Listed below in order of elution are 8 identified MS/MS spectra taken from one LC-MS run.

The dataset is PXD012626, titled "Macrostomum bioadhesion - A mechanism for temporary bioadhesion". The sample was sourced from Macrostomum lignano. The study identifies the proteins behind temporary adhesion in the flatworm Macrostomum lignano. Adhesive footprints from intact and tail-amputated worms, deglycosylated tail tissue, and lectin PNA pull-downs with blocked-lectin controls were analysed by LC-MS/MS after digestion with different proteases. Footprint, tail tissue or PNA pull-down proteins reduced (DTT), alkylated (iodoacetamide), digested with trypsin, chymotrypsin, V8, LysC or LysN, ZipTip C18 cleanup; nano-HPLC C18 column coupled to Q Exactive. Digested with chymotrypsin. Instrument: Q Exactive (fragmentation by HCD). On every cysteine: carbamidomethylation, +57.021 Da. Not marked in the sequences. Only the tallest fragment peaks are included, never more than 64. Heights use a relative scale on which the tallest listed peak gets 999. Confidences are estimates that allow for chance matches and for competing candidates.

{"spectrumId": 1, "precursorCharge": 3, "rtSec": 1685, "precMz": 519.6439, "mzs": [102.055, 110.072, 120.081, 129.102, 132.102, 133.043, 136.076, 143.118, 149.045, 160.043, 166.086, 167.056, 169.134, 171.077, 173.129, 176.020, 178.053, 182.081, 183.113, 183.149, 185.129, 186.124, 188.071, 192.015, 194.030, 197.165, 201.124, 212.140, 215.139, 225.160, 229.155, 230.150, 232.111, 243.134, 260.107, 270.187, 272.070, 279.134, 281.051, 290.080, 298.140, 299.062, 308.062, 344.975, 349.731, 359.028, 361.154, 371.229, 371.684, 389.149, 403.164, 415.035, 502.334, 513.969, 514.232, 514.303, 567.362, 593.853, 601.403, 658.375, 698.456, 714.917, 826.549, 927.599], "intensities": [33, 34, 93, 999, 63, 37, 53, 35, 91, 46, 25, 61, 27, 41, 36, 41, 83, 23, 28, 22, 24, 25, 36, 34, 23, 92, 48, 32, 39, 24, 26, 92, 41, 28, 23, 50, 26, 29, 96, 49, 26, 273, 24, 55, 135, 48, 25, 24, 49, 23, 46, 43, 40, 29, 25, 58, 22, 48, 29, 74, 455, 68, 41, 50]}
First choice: KIECVTKPVRTIL
Match confidence: high
Other candidates: none close
What each peak is: y_1+ +L (132.102), y_4+ +RTI (502.334), y_5+ +V (601.403), y_6+ +P (698.456), y_6++ (349.731), y_7+ +K (826.549), y_8+ +T (927.599), y_10++ +CV (593.853), y_11++ +E (658.375), y_12++ +I (714.917), b_3+ +KIE (371.229), b_2-NH3+ (225.160), b_4-NH3+ (514.232), prec-NH3+++ (513.969), int(CVT) (361.154), int(ECV) (389.149), int(IEC) (403.164), int(PVRTI) (567.362), imm(E) (102.055), imm(C(cam)) (133.043)

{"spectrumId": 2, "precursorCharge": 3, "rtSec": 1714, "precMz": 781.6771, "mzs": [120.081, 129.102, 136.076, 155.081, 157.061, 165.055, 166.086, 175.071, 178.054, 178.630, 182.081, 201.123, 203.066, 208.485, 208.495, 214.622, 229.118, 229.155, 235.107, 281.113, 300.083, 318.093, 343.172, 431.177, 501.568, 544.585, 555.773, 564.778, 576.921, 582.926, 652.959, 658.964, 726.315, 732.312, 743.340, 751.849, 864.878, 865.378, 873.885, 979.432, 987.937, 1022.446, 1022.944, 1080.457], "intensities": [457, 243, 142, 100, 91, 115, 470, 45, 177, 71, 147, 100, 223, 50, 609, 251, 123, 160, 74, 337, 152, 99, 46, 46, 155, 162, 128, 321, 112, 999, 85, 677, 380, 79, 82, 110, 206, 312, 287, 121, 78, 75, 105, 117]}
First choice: RRDGAERTADSSAEEDIDSDF at M+1
Match confidence: fairly high
Other candidates: none close
What each peak is: y_1+ +F (166.086), y_2+ +D (281.113), b_3++ +RRD (214.622), b_6++ +GAE (343.172), b_10++ (564.778), b_14++ (751.849), b_16++ +ED (873.885), b_18++ +ID (987.937), b_10-H2O++ (555.773), b_14-NH3++ (743.340), b_16-H2O++ (864.878), b_16-NH3++ (865.378), b_18-NH3++ (979.432), b_19-H2O++ (1022.446), b_19-NH3++ (1022.944), b_20-NH3++ (1080.457), int(DSD-H2O) (300.083), int(DSD) (318.093), int(DIDS) (431.177), imm(F) (120.081)

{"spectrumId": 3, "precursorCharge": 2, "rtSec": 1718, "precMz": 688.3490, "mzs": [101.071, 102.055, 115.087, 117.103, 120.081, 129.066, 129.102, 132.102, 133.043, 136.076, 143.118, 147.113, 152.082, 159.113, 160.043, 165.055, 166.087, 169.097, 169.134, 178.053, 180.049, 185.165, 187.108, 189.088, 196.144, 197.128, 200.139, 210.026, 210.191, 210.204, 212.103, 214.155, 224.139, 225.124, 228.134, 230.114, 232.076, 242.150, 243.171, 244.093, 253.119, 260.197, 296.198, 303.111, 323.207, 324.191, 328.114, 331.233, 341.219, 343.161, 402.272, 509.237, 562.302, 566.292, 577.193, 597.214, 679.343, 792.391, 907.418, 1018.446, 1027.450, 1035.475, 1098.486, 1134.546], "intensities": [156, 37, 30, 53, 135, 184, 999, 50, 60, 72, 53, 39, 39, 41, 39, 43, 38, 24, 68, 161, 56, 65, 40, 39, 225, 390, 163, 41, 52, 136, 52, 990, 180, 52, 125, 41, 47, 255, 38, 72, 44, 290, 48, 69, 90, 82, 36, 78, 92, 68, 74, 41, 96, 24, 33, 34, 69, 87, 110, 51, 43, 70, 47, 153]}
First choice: QIVQDTECAAKL
Match confidence: high
Other candidates: none close
What each peak is: y_1+ +L (132.102), y_2+ +K (260.197), y_3+ +A (331.233), y_4+ +A (402.272), y_5+ +C (562.302), y_7+ +TE (792.391), y_8+ +D (907.418), y_9+ +Q (1035.475), y_10+ +V (1134.546), b_2+ +QI (242.150), b_3+ +V (341.219), y_2-NH3+ (243.171), y_9-NH3+ (1018.446), y_9-H2O++ (509.237), b_2-H2O+ (224.139), b_2-NH3+ (225.124), b_3-H2O+ (323.207), b_3-NH3+ (324.191), b_5-H2O+ (566.292), b_9-H2O+ (1027.450), b_10-H2O+ (1098.486), a_1+ (101.071), a_2+ (214.155), prec-H2O++ (679.343), int(AK) (200.139), int(VQ) (228.134), int(CA) (232.076), int(QD) (244.093), int(CAA) (303.111), int(VQD) (343.161), imm(E) (102.055), imm(C(cam)) (133.043)

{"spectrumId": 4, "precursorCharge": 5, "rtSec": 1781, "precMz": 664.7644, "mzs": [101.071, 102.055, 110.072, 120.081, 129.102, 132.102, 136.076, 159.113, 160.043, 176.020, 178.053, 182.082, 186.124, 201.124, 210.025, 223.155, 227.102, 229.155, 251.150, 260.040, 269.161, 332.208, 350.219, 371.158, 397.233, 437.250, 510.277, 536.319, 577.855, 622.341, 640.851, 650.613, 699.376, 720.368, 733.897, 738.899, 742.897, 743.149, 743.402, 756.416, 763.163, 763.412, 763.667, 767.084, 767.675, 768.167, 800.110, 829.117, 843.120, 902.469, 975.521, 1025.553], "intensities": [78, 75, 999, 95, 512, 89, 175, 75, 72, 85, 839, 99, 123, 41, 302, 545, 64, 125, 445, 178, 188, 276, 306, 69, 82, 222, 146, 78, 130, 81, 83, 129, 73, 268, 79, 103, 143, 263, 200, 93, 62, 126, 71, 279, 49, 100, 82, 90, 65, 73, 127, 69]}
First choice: HIVPGTDISVGKVVRKPEEGAEPEKEVPAHL at M+2
Match confidence: fairly high
Other candidates: none close
What each peak is: y_1+ +L (132.102), y_2+ +H (269.161), y_4+ +PA (437.250), y_5+ +V (536.319), y_7++ +KE (397.233), y_22+++ (800.110), y_23+++ +S (829.117), b_2+ +HI (251.150), b_3+ +V (350.219), b_7+ (720.368), b_10++ +ISV (510.277), b_22+++ (767.084), b_3-H2O+ (332.208), b_9-H2O+ (902.469), a_2+ (223.155), int(GK) (186.124), int(IS) (201.124), int(PE) (227.102), int(PGTD) (371.158), imm(E) (102.055), imm(H) (110.072)

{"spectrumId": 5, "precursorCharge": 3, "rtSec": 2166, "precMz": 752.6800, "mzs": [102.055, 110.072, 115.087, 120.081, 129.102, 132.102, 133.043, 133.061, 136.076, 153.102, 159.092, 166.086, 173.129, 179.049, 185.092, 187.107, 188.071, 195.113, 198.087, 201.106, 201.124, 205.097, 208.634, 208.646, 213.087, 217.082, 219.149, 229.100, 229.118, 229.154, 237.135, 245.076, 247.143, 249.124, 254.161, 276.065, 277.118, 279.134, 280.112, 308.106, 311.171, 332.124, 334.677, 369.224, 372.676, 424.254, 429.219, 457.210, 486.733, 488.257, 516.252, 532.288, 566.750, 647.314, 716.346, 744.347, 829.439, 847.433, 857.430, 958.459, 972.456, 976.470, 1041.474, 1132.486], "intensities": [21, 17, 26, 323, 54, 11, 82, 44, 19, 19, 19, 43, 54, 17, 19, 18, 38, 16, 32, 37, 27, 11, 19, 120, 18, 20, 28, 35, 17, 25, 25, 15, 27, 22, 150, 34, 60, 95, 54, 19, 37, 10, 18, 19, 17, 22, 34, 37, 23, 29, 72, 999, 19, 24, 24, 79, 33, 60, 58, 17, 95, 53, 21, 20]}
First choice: GSRQSPMLDCFETVDPRPY at M+1
Match confidence: high
Other candidates: none close
What each peak is: y_2+ +PY (279.134), y_4+ +PR (532.288), y_5+ +D (647.314), y_7+ +TV (847.433), y_8+ +E (976.470), b_4+ (429.219), b_5+ +S (516.252), b_7+ +PM (744.347), b_7++ (372.676), b_8+ +L (857.430), b_9+ +D (972.456), b_9++ (486.733), b_10+ +C (1132.486), b_10++ (566.750), y_8-H2O+ (958.459), a_5+ (488.257), a_7+ (716.346), a_8+ (829.439), int(TV-CO) (173.129), int(SP) (185.092), int(PM-CO) (201.106), int(TV) (201.124), int(DP) (213.087), int(PM) (229.100), int(LD) (229.118), int(FE-CO) (249.124), int(PR) (254.161), int(DC) (276.065), int(FE) (277.118), int(CF-CO) (280.112), int(CF) (308.106), int(PMLD) (457.210), imm(E) (102.055), imm(F) (120.081), imm(C(cam)) (133.043), imm(Y) (136.076)

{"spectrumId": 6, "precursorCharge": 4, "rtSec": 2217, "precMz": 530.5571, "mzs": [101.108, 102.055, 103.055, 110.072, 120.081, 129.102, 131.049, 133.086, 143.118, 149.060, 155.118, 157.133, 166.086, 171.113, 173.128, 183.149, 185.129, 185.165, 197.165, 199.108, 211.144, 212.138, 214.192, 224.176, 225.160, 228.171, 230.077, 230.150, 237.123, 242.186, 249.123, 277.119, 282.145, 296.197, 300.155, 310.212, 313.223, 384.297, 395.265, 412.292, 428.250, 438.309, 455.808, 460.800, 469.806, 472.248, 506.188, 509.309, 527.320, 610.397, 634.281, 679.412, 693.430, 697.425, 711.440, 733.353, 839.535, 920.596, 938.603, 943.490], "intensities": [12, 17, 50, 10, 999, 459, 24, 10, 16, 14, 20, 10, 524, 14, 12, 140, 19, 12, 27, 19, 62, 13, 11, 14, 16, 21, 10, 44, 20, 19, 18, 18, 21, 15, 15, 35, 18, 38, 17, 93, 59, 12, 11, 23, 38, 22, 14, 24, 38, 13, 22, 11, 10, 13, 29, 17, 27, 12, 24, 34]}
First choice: KLAVPTTKVPIVKFENDAF at M+2
Match confidence: high
Other candidates: none close
What each peak is: y_1+ +F (166.086), y_2+ +A (237.123), b_2+ +KL (242.186), b_3+ +A (313.223), b_4+ +V (412.292), b_6+ +PT (610.397), b_7+ +T (711.440), b_8+ +K (839.535), b_9+ +V (938.603), b_9++ (469.806), b_2-H2O+ (224.176), b_2-NH3+ (225.160), b_3-NH3+ (296.197), b_4-NH3+ (395.265), b_7-H2O+ (693.430), b_9-H2O+ (920.596), b_9-H2O++ (460.800), a_1+ (101.108), a_2+ (214.192), a_4+ (384.297), int(AV-CO) (143.118), int(LA-CO) (157.133), int(AV) (171.113), int(PI-CO) (183.149), int(LA) (185.129), int(PT) (199.108), int(PI) (211.144), int(TK-H2O) (212.138), int(KV) (228.171), int(ND) (230.077), int(TK) (230.150), int(FE-CO) (249.123), int(FE) (277.119), int(PTT-H2O) (282.145), int(PTT) (300.155), int(VPI) (310.212), int(PTTK) (428.250), int(KVPI) (438.309), int(FEND) (506.188), int(PTTKV) (527.320), imm(E) (102.055), imm(F) (120.081)

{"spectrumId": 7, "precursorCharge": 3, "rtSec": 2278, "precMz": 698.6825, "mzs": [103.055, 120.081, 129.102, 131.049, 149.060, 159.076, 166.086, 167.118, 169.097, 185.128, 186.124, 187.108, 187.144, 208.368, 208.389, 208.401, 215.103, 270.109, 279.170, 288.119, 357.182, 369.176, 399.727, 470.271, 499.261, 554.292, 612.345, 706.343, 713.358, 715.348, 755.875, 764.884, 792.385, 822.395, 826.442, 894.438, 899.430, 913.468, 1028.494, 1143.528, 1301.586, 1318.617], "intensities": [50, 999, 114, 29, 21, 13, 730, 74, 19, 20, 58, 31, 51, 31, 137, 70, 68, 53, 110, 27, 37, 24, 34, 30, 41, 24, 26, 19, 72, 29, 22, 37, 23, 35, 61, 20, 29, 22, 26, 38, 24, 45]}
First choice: VDVRQDLSDDTGKVDATLF
Match confidence: high
Other candidates: none close
What each peak is: y_1+ +F (166.086), y_2+ +L (279.170), b_2+ +VD (215.103), b_4+ +VR (470.271), b_6+ +QD (713.358), b_6++ (357.182), b_7+ +L (826.442), b_8+ +S (913.468), b_9+ +D (1028.494), b_10+ +D (1143.528), b_12+ +TG (1301.586), b_13++ +K (715.348), b_14++ +V (764.884), b_15++ +D (822.395), b_13-H2O++ (706.343), b_14-H2O++ (755.875), b_17-H2O++ (899.430), a_2+ (187.108), int(TG) (159.076), int(GK) (186.124), int(DAT-H2O) (270.109), int(DAT) (288.119), int(DVRQ) (499.261), imm(F) (120.081)

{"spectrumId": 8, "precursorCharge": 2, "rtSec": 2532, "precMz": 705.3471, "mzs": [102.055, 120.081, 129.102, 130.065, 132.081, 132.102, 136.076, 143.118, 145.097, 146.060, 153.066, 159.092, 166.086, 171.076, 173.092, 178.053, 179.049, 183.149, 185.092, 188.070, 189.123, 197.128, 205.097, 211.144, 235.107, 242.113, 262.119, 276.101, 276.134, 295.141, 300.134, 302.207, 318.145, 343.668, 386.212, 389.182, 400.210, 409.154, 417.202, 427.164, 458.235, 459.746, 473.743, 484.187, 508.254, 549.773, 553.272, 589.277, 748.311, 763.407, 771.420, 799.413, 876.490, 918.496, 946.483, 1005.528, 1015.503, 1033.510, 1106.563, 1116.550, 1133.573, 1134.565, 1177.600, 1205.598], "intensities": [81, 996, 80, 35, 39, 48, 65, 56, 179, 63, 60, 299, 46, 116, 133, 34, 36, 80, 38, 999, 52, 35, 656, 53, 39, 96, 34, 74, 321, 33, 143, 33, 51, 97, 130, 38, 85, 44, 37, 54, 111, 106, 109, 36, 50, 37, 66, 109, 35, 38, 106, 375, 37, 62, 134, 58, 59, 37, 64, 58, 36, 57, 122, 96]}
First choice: TAERMPIFSTAW
Match confidence: high
Other candidates: none close
What each peak is: y_1+ +W (205.097), y_2+ +A (276.134), b_2+ +TA (173.092), b_4+ +ER (458.235), b_5+ +M (589.277), b_6++ +P (343.668), b_7+ +I (799.413), b_7++ (400.210), b_8+ +F (946.483), b_8++ (473.743), b_9+ +S (1033.510), b_10+ +T (1134.565), b_11+ +A (1205.598), b_9-H2O+ (1015.503), b_9-H2O++ (508.254), b_10-H2O+ (1116.550), a_2+ (145.097), a_7+ (771.420), a_10+ (1106.563), a_11+ (1177.600), int(PI-CO) (183.149), int(PI) (211.144), int(FS) (235.107), imm(E) (102.055), imm(F) (120.081), imm(W) (159.092)